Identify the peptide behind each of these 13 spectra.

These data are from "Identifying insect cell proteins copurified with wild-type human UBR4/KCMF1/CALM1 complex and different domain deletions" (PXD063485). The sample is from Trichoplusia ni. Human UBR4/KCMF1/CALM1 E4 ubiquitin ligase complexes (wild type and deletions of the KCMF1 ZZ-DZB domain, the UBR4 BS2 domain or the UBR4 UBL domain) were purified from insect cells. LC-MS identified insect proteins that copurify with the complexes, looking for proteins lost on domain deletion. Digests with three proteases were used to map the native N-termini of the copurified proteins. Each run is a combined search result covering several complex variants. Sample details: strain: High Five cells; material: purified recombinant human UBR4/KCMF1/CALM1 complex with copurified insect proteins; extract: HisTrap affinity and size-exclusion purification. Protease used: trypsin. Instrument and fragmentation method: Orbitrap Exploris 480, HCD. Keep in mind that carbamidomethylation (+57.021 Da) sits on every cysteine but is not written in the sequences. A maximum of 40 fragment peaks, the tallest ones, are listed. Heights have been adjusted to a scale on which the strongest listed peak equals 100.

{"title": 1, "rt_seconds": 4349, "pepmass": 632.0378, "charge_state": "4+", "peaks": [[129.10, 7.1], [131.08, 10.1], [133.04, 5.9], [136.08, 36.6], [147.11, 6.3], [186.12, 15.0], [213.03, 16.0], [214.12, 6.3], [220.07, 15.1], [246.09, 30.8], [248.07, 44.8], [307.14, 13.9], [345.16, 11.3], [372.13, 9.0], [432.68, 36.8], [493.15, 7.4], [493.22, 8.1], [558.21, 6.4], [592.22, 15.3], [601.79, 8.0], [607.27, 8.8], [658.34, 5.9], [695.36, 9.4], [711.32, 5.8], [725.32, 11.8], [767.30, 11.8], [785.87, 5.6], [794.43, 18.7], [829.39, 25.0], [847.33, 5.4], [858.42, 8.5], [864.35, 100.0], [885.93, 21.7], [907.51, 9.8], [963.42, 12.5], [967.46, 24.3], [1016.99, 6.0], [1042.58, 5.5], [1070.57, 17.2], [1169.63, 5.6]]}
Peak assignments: y1 = 147.11, y2 = 307.14, y3 = 493.22, y4 = 607.27, y5 = 767.30, y6 = 864.35, y6 2+ = 432.68, y7 = 963.42, y12 2+ = 785.87, y13 2+ = 829.39, y14 2+ = 885.93, y15 2+ = 967.46, y16 2+ = 1016.99, b2 = 248.07, b4 = 493.15, b5 = 592.22, b12 2+ = 725.32, y1-H2O = 129.10, y6-NH3 = 847.33, a2 = 220.07, internal NV-CO = 186.12, internal NV = 214.12, internal MN = 246.09, internal MNV = 345.16, internal PCN = 372.13, internal PCNW = 558.21, C(cam) immonium = 133.04, Y immonium = 136.08
Ranked matches:
#1 SCMNVYISNSRHIVPCNWCK (prob. 99%)
Precursor mass error: -0.4 ppm | Source protein: Zinc finger MYM-type protein 3 isoform X1 (LOC113499467, A0A7E5W553) | Residues: 927-946

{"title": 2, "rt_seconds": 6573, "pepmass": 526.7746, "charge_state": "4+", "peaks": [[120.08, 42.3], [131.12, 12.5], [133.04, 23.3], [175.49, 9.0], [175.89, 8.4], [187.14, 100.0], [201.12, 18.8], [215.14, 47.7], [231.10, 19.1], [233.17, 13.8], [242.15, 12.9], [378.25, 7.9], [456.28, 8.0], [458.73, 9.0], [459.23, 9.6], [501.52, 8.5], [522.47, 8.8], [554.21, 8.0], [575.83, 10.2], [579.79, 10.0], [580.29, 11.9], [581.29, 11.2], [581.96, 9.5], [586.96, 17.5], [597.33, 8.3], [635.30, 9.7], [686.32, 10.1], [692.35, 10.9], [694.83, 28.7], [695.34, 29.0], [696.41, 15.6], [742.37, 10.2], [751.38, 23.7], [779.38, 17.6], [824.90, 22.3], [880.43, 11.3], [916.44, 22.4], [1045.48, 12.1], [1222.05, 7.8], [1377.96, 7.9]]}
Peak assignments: y6 = 692.35, y7 = 779.38, y8 = 916.44, y8 2+ = 458.73, y9 = 1045.48, y10 2+ = 579.79, y12 2+ = 694.83, y13 2+ = 751.38, y14 2+ = 824.90, b2 = 215.14, b4 = 456.28, y11-H2O 2+ = 635.30, y12-NH3 2+ = 686.32, y13-H2O 2+ = 742.37, y15-NH3 2+ = 880.43, a2 = 187.14, internal TE = 231.10, internal IQ = 242.15, F immonium = 120.08, y8 2+ iso1 = 459.23, y10 2+ iso1 = 580.29, y12 2+ iso1 = 695.34
Ranked matches:
#1 TLIQFLTELEHSGMSRNK (prob. 99%)
Precursor mass error: -4.3 ppm | Source protein: Serine/threonine-protein kinase TOR (LOC113507625, A0A7E5X1F0) | Residues: 691-708

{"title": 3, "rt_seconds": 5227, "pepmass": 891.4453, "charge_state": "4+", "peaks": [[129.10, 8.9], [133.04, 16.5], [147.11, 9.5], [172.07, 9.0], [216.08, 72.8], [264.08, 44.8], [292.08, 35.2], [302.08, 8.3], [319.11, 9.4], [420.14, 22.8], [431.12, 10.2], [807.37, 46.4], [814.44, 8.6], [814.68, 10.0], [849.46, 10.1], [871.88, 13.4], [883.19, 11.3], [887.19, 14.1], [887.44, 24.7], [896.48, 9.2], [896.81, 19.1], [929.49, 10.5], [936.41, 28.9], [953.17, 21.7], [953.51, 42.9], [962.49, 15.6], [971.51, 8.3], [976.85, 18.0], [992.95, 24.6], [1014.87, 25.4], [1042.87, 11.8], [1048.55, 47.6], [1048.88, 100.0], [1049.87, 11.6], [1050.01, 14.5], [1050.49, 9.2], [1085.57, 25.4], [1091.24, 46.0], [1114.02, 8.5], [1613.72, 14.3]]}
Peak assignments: y1 = 147.11, y14 2+ = 849.46, y22 3+ = 896.48, y23 3+ = 929.49, y24 3+ = 953.17, y25 3+ = 976.85, y26 3+ = 1014.87, y27 3+ = 1048.55, y28 3+ = 1091.24, b2 = 292.08, b3 = 420.14, y1-H2O = 129.10, a1 = 133.04, a2 = 264.08, prec-NH3 4+ = 887.19, prec-NH3 4+ iso1 = 887.44, y22 3+ iso1 = 896.81, y24 3+ iso1 = 953.51, y27 3+ iso1 = 1048.88
Ranked matches:
#1 CMQTNAAVFRQQSTLEAGQRQIHEIYNQIK (prob. 90%)
Precursor mass error: -1.3 ppm | Source protein: Succinate dehydrogenase [ubiquinone] flavoprotein subunit, mitochondrial (LOC113493067, A0A7E5VEH7) | Residues: 510-539

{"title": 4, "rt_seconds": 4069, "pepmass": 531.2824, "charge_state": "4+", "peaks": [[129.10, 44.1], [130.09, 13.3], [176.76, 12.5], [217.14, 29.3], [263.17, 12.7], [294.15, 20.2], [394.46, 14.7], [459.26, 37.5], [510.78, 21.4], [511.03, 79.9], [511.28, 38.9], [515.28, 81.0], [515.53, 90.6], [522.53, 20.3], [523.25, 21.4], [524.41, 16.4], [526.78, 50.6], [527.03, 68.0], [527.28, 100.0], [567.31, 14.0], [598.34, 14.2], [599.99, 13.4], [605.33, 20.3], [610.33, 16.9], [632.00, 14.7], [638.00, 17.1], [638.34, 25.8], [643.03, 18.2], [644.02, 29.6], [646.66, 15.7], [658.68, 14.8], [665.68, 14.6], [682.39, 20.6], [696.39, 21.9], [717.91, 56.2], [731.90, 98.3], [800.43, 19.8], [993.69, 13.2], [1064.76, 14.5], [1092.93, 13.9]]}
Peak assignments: y2 = 294.15, y4 = 523.25, b11 2+ = 696.39, b12 2+ = 731.90, b13 2+ = 800.43, b15 3+ = 610.33, y1-H2O = 129.10, y1-NH3 = 130.09, y4-CH4SO = 459.26, y10-NH3 2+ = 598.34, a2 = 217.14, prec-CH4SO 4+ = 515.28, prec-H2O 4+ = 526.78, prec-NH3 4+ = 527.03, prec-CH4SO 4+ iso1 = 515.53, prec-NH3 4+ iso1 = 527.28
Ranked matches:
#1 MIRYCSVIRVIAHTQM[+15.9949]K (prob. 90%)
Precursor mass error: -0.2 ppm | Source protein: 60S ribosomal protein L3 (LOC113506956, A0A7E5WYP5) | Residues: 153-169

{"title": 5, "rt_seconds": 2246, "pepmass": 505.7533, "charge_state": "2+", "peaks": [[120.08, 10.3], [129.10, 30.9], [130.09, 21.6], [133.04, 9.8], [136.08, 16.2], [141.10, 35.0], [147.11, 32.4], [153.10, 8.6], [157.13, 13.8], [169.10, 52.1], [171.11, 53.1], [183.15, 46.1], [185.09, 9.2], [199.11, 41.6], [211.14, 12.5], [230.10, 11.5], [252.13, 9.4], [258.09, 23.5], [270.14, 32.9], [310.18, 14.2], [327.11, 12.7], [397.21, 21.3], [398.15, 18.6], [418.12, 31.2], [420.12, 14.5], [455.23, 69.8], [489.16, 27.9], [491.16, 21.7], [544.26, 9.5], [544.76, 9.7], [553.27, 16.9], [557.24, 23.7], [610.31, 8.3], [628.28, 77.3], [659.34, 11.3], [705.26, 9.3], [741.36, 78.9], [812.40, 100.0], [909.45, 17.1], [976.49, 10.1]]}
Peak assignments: y1 = 147.11, y2 = 310.18, y3 = 397.21, y4 = 557.24, y5 = 628.28, y6 = 741.36, y7 = 812.40, y8 = 909.45, y8 2+ = 455.23, b2 = 199.11, b3 = 270.14, y1-H2O = 129.10, y1-NH3 = 130.09, b3-H2O = 252.13, a2 = 171.11, internal PA-CO = 141.10, internal PA = 169.10, C(cam) immonium = 133.04, Y immonium = 136.08
Ranked matches:
#1 TPAIACSYK (prob. 99%)
Precursor mass error: +1.8 ppm | Source protein: FACT complex subunit SSRP1 (LOC113501845, A0A7E5WEV0) | Residues: 338-346

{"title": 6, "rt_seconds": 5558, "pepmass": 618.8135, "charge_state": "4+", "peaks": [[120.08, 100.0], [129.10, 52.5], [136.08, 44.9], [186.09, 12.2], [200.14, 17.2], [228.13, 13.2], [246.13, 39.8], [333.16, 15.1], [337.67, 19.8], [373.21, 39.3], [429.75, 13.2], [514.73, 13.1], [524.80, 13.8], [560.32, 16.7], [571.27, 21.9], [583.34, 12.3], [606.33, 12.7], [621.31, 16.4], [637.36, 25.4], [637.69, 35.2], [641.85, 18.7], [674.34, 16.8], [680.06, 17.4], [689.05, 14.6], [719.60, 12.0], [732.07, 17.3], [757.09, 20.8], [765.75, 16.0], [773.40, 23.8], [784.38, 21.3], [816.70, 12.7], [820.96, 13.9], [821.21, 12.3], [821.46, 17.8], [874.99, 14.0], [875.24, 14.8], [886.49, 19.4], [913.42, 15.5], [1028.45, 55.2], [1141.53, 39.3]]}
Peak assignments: y5 = 621.31, y6 = 784.38, y7 = 913.42, y8 = 1028.45, y8 2+ = 514.73, y9 = 1141.53, y9 2+ = 571.27, b5 = 674.34, b5 2+ = 337.67, b6 = 773.40, b7 = 886.49, y1-H2O = 129.10, internal AN = 186.09, internal QV-CO = 200.14, internal QV = 228.13, internal FAN = 333.16, F immonium = 120.08, Y immonium = 136.08
Ranked matches:
#1 FQNRQVLFANIIDEYCSARK (prob. 90%)
Precursor mass error: -5.3 ppm | Source protein: Conserved oligomeric Golgi complex subunit 6 (LOC113493469, A0A7E5VG51) | Residues: 225-244

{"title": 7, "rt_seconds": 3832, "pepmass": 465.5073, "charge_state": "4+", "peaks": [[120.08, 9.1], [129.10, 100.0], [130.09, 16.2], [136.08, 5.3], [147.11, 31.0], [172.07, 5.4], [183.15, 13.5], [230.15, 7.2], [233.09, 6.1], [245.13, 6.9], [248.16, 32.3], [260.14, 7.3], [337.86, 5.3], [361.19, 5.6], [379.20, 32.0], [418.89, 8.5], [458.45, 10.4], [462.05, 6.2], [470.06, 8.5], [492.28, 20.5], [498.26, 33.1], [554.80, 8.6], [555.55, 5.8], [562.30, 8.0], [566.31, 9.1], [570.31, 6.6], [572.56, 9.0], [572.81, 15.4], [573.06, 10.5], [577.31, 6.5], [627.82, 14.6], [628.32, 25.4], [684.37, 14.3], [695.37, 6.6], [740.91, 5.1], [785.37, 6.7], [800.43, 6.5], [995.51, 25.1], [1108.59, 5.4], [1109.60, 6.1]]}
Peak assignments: y1 = 147.11, y2 = 248.16, y3 = 379.20, y4 = 492.28, y11 2+ = 695.37, y13 2+ = 800.43, b2 = 260.14, b9 2+ = 570.31, b10 2+ = 627.82, b10 3+ = 418.89, b11 2+ = 684.37, b12 2+ = 740.91, y1-H2O = 129.10, y1-NH3 = 130.09, y2-H2O = 230.15, y3-H2O = 361.19, F immonium = 120.08
Ranked matches:
#1 MKPIHRQFTDLLMTK (prob. 99%)
Precursor mass error: +2.3 ppm | Source protein: Extracellular sulfatase SULF-1 homolog (LOC113492771, A0A7E5VD57) | Residues: 404-418

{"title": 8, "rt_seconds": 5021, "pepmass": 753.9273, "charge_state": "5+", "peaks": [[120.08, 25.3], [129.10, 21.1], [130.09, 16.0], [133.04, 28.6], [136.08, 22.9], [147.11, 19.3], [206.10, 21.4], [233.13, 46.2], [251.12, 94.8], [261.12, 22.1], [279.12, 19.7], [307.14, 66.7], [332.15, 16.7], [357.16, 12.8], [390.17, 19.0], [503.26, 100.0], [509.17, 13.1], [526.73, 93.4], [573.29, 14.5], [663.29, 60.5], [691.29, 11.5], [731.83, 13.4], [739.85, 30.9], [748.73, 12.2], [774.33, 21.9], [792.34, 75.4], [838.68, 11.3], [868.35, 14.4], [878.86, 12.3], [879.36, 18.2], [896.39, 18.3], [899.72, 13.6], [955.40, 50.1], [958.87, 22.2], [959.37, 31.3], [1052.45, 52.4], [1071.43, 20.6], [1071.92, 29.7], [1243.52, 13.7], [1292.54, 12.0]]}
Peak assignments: y1 = 147.11, y2 = 307.14, y4 = 503.26, y5 = 663.29, y5 2+ = 332.15, y6 = 792.34, y7 = 955.40, y8 = 1052.45, y8 2+ = 526.73, b2 = 279.12, b4 = 509.17, b10 = 1243.52, b14 2+ = 878.86, b15 2+ = 958.87, b17 2+ = 1071.43, b20 3+ = 838.68, y1-H2O = 129.10, y1-NH3 = 130.09, y6-H2O = 774.33, a2 = 251.12, internal PY-CO = 233.13, internal PY = 261.12, internal CPV = 357.16, internal PYE = 390.17, F immonium = 120.08, C(cam) immonium = 133.04, Y immonium = 136.08, b14 2+ iso1 = 879.36, b15 2+ iso1 = 959.37, b17 2+ iso1 = 1071.92
Ranked matches:
#1 MFDDYYAHSLHFNDCPQKDESLPYECPVCK (prob. 90%)
Precursor mass error: +8.5 ppm | Source protein: Zinc finger protein Xfin-like (LOC113492953, A0A7E5VE32) | Residues: 347-376

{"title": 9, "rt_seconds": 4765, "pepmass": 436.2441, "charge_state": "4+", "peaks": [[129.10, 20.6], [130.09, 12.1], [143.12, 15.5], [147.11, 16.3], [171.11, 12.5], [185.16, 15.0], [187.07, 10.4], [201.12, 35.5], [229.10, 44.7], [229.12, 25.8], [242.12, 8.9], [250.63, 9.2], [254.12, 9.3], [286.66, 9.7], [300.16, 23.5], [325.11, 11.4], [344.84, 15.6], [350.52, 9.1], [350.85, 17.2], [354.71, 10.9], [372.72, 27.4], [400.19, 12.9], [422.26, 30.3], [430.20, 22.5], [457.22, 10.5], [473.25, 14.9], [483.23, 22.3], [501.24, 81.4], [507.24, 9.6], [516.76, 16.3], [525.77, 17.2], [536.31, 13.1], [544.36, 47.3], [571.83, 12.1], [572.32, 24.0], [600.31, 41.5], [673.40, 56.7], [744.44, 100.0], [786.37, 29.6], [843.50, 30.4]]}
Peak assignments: y1 = 147.11, y5 = 544.36, y6 = 673.40, y7 = 744.44, y7 2+ = 372.72, y8 = 843.50, y8 2+ = 422.26, y10 2+ = 536.31, y11 2+ = 571.83, b3 = 400.19, b4 = 501.24, b5 = 600.31, b7 = 786.37, y1-H2O = 129.10, y1-NH3 = 130.09, y2-NH3 = 201.12, b2-NH3 = 254.12, b4-H2O = 483.23, b4-H2O 2+ = 242.12, a4 = 473.25, internal VA-CO = 143.12, internal VA = 171.11, internal AD = 187.07, internal DL = 229.12, internal ADL = 300.16
Ranked matches:
#1 NRETVADLVAEGLRAK (prob. 99%)
Precursor mass error: -0.5 ppm

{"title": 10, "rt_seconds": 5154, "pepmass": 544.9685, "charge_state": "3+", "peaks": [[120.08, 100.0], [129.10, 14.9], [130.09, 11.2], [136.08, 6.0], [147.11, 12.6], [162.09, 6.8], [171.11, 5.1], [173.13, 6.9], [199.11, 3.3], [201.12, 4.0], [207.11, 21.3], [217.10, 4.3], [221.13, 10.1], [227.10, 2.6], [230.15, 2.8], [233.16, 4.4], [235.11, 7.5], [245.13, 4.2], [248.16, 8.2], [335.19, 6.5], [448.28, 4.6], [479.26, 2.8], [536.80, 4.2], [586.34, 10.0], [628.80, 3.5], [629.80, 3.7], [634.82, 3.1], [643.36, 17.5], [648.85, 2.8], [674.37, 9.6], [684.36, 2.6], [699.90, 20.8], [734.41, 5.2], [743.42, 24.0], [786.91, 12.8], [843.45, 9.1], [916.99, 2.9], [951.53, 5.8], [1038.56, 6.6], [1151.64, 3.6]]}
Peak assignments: y1 = 147.11, y2 = 248.16, y3 = 335.19, y4 = 448.28, y6 = 674.37, y9 2+ = 536.80, y10 2+ = 586.34, y11 2+ = 643.36, y12 2+ = 699.90, y13 2+ = 743.42, b2 = 235.11, y1-H2O = 129.10, y1-NH3 = 130.09, y2-H2O = 230.15, y13-H2O 2+ = 734.41, b2-H2O = 217.10, a2 = 207.11, internal SL-CO = 173.13, internal PE-CO = 199.11, internal SL = 201.12, internal PE = 227.10, F immonium = 120.08
Ranked matches:
#1 FSLNVERLPELSTK (prob. 99%)
Precursor mass error: -2.8 ppm | Source protein: Transcriptional regulator ATRX homolog isoform X1 (LOC113495805, A0A7E5VQI4) | Residues: 505-518

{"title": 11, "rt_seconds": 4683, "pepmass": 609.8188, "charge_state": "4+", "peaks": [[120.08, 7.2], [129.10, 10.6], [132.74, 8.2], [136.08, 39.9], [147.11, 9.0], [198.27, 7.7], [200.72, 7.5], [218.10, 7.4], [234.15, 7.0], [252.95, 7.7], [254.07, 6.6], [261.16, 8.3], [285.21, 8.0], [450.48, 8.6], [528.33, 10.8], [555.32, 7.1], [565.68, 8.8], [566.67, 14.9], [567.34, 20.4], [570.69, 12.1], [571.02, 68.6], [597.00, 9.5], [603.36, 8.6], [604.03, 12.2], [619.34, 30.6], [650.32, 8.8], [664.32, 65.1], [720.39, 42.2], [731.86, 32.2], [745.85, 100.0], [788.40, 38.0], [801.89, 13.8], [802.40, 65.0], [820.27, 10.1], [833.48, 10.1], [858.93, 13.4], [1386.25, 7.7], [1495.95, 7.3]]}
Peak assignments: y1 = 147.11, y2 = 234.15, y6 = 619.34, y7 = 720.39, y8 = 833.48, y10 2+ = 555.32, b12 2+ = 664.32, b13 2+ = 745.85, b14 2+ = 802.40, b15 2+ = 858.93, y1-H2O = 129.10, Y immonium = 136.08
Ranked matches:
#1 SYTRVSGDRAAYYLLTSANISK (prob. 90%)
Precursor mass error: +0.7 ppm | Source protein: Probable tyrosyl-DNA phosphodiesterase (LOC113492318, A0A7E5VBB3) | Residues: 571-592

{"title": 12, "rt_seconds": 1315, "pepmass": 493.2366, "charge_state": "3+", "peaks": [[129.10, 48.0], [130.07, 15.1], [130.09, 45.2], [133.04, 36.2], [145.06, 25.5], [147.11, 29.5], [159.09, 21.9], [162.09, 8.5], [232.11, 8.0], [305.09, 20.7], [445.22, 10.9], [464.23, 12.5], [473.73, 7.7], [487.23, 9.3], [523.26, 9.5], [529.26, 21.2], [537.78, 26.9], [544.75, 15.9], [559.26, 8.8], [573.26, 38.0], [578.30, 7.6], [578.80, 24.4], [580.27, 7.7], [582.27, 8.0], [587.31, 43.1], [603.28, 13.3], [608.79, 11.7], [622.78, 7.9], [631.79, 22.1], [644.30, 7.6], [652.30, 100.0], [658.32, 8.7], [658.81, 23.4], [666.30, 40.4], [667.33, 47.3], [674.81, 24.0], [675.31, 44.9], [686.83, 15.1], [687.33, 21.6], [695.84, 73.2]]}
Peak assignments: y1 = 147.11, y9 2+ = 537.78, y10 2+ = 587.31, y11 2+ = 667.33, y11 3+ = 445.22, y12 2+ = 695.84, y12 3+ = 464.23, b2 = 145.06, b3 = 305.09, b10 2+ = 544.75, b11 2+ = 573.26, b12 2+ = 666.30, y1-H2O = 129.10, y1-NH3 = 130.09, y9-NH3 2+ = 529.26, y10-H2O 2+ = 578.30, y10-NH3 2+ = 578.80, y11-H2O 2+ = 658.32, y11-NH3 2+ = 658.81, y12-H2O 2+ = 686.83, y12-NH3 2+ = 687.33, prec-H2O 3+ = 487.23, C(cam) immonium = 133.04, W immonium = 159.09
Ranked matches:
#1 SGCVGGRREEGWK (prob. 99%)
Precursor mass error: -0.8 ppm | Source protein: Ankyrin repeat domain-containing protein 17 isoform X1 (LOC113496677, A0A7E5VUF2) | Residues: 1880-1892

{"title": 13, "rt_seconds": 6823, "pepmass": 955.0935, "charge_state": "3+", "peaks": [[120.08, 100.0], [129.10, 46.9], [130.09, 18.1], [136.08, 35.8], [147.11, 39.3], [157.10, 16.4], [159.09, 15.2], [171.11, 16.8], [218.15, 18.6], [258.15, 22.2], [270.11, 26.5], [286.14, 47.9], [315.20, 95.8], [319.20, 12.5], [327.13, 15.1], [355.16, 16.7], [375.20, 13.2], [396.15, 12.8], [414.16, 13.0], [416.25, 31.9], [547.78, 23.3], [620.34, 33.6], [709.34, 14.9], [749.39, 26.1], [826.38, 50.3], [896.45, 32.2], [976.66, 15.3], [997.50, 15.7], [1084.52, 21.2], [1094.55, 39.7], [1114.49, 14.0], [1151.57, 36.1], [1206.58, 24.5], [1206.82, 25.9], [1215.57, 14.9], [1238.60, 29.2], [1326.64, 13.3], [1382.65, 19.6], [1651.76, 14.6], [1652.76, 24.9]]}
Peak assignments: y1 = 147.11, y2 = 218.15, y3 = 315.20, y4 = 416.25, y6 = 620.34, y7 = 749.39, y8 = 896.45, y9 = 997.50, y10 = 1094.55, y10 2+ = 547.78, y11 = 1151.57, y12 = 1238.60, y14 = 1382.65, y17 = 1651.76, y17 2+ = 826.38, b3 = 286.14, y1-H2O = 129.10, y1-NH3 = 130.09, a3 = 258.15, internal GL = 171.11, internal PGD = 270.11, internal PGDG = 327.13, internal PGDGS = 414.16, F immonium = 120.08, y17 iso1 = 1652.76
Ranked matches:
#1 DGLFSLDDDSFPGDGSSGPTFEGFTPAK (prob. 99%)
Precursor mass error: +2.7 ppm | Source protein: AT-rich interactive domain-containing protein 4A isoform X2 (LOC113504862, A0A7E5WQX1) | Residues: 978-1005